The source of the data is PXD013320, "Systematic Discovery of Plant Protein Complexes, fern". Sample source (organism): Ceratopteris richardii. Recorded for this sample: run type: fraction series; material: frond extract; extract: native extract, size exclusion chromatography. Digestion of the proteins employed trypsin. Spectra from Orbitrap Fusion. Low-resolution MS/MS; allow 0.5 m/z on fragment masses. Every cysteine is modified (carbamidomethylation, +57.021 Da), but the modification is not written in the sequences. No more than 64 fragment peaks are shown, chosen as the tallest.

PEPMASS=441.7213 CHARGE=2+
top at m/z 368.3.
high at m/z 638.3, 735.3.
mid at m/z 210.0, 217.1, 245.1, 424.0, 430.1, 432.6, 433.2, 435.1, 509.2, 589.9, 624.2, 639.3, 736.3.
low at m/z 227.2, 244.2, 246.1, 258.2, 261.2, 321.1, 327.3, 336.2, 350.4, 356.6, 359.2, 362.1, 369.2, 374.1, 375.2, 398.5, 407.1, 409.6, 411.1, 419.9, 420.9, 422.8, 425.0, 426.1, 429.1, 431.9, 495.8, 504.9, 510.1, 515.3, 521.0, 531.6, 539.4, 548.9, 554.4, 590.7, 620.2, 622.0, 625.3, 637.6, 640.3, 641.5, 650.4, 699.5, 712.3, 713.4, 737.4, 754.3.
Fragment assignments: y3 +TNK 362.1 | y4 +F 509.2 | y5 +E 638.3 | y6 +P 735.3 | y6++ 368.3 | b2 +FP 245.1 | b3 +E 374.1 | y5-H2O 620.2 | a2 217.1 | parent-H2O++ 432.6 | y4 isotope 510.1 | y5 isotope 639.3
Peptide: FPEFTNK
Estimated confidence: 0.99
Mods: none
Molecular formula: C42H59N9O12
Calculated mass: 881.4283 Da
Mass error: -0.3 ppm
Bonds covered: 4 of 6
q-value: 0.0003
From protein: Calreticulin (KP509_13G021500, A0A8T2TC30)
Residues: 87-93
Organism: Ceratopteris richardii
Precursor neutral mass: 881.428 Da